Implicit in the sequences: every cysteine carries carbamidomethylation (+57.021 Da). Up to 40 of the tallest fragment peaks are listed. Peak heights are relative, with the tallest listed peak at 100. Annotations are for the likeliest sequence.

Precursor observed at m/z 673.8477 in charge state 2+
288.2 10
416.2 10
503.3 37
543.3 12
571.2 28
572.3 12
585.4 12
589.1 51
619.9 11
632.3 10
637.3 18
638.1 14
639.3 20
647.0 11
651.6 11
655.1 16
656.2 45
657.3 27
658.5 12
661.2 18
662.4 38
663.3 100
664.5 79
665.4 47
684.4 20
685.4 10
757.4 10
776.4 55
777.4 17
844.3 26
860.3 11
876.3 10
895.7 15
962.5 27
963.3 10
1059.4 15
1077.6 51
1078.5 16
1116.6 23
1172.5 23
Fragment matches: [(288.2, "y2+"), (416.2, "y3+"), (503.3, "y4+"), (663.3, "y5+"), (776.4, "y6+"), (962.5, "y7+"), (1077.6, "y8+"), (589.1, "y9++"), (571.2, "b5+"), (684.4, "b6+"), (844.3, "b7+"), (1059.4, "b9+"), (1172.5, "b10+"), (543.3, "a5+"), (664.5, "p-H2O++"), (572.3, "b5+ M+1"), (685.4, "b6+ M+1"), (777.4, "y6+ M+1"), (963.3, "y7+ M+1"), (1078.5, "y8+ M+1")]
ID: GLVDWLCSQLR [99%]
Modifications: only the fixed ones; Formula: C59H95N17O17S; Calculated monoisotopic mass: 1345.6813 Da; Mass error: -0.3 ppm; Intensity explained: 62%; Bond coverage: 9 of 10; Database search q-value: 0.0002; Order not shown by the fragments: G1-L2

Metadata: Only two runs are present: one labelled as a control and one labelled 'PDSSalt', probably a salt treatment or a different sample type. Proteolysis was carried out with trypsin. The peptide ions were fragmented by CID. MS2 resolution: low (0.5 m/z tolerance).